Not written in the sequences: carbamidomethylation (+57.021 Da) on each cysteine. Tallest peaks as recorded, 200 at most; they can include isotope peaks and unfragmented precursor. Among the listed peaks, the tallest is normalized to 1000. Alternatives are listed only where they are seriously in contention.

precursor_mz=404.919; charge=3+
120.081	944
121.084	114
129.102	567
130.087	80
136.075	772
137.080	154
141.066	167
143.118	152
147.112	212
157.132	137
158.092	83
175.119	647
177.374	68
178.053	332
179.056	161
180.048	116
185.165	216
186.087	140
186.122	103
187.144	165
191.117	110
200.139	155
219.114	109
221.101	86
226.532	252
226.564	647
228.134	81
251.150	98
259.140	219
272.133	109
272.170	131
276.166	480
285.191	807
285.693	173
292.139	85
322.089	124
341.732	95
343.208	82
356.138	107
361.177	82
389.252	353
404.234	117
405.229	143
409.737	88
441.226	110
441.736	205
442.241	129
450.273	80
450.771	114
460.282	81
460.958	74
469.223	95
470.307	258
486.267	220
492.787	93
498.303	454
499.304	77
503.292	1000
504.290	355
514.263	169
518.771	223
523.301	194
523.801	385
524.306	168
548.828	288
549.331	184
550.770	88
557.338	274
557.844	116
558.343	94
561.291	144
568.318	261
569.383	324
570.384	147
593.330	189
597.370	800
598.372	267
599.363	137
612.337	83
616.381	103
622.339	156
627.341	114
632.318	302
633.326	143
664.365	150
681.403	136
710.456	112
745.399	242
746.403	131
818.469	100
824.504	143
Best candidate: VLREVINITR
Estimated confidence: near certain, 99%
PTMs: none
Calculated monoisotopic mass: 1211.7350 Da
Matched intensity: 33%
Bonds covered: 7 of 9
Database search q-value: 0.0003
From protein: PhoH-like protein (Ferpe_1096, H9UCF8)
Residues: 59-68
Organism: Fervidobacterium pennivorans
Peak assignments: y1 175.12; y2 276.17; y3 389.25; y4 503.29; y5 616.38; y9 2+ 557.34; b4 498.30; b5 597.37; b6 710.46; b7 824.50; y1-NH3 158.09; y2-NH3 259.14; y3-H2O 2+ 186.12; y4-NH3 486.27; y9-NH3 2+ 548.83; b8-H2O 2+ 460.28; a2 185.17; a4 470.31; b4 13C 499.30; y9-NH3 2+ 13C 549.33; y9 2+ 13C 557.84; y9 2+ 13C2 558.34; b5 13C 598.37
Likely co-fragmented peptide: IAM(+15.99)HIAAM(+15.99)APR (3+, m/z 405.21): y2 272.17; y3 343.21; b4 469.22; y6 632.32; y7 745.40

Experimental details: The sample was prepared from Fervidobacterium pennivorans DSM 9078. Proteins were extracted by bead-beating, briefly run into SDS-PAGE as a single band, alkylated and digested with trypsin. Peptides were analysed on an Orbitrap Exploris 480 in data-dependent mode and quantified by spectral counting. Experimental condition: strain: DSM 9078; genome: CP003260. Digested with trypsin. Data acquired on Orbitrap Exploris 480.